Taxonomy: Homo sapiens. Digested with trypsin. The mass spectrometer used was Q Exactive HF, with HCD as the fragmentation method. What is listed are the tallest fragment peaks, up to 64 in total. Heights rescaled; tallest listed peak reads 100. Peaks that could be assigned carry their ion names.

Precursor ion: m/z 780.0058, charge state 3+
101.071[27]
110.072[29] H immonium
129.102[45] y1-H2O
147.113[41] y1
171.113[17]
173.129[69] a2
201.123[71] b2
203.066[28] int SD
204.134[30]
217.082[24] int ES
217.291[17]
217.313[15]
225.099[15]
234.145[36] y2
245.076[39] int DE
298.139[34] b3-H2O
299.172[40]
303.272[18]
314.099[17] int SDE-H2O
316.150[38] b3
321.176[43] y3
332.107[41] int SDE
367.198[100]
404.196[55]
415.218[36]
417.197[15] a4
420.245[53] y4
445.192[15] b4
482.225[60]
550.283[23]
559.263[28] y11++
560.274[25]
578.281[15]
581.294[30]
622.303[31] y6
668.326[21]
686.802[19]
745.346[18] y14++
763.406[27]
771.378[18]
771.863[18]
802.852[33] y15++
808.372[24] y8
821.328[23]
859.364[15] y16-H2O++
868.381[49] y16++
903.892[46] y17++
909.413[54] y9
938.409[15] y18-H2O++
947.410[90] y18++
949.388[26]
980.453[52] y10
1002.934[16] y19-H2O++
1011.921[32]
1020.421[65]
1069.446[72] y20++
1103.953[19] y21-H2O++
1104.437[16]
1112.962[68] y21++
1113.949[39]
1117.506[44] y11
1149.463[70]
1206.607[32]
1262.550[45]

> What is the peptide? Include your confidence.
LSDESAMDEDKHATADSDVSSK (99%)
Probably co-isolated: VAQLEAQC[Carbamidomethyl]QEPC[Carbamidomethyl]K, charge 2, m/z 780.87; its peaks: b2 171.113, b3 299.172, y3 404.196, y6 821.328, y7 949.388, y8 1020.421, y9 1149.463, y10 1262.550